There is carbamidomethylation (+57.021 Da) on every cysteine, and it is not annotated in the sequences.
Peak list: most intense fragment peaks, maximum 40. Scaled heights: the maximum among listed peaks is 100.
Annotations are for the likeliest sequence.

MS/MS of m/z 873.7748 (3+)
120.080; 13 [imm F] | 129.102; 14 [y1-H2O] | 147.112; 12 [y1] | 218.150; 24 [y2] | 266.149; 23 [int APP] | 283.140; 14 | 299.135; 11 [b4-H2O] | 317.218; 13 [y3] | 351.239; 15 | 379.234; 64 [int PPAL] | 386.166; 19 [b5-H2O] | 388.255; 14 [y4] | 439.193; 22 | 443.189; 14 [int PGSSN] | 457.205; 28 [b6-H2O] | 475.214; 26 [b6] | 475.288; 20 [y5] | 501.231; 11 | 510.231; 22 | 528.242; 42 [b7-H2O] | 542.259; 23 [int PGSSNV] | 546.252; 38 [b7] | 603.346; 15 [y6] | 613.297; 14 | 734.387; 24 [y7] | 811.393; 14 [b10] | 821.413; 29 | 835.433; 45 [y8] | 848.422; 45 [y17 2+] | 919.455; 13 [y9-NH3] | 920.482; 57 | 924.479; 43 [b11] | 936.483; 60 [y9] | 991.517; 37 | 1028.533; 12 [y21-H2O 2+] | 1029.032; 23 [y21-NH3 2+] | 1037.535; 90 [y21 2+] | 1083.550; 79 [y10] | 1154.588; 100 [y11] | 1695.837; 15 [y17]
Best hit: AASSSAAPPALPGSSNVAFTTMQSAVAK (prob. 0.99)
Mods: none
Share of listed intensity explained: 82%
Protein match: Dihydrolipoamide acetyltransferase component of pyruvate dehydrogenase complex (KIW84_066128, A0A9D4WGX6)
Protein positions: 248-275
Measured neutral mass: 2618.303 Da

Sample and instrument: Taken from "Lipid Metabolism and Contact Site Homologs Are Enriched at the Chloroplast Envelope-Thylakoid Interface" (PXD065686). The biological material was derived from Lathyrus oleraceus. Experimental condition: material: chloroplast membrane fraction; extract: sucrose gradient membrane fraction, in-gel tryptic digest. The proteins had been digested by trypsin. Spectra from Orbitrap Eclipse.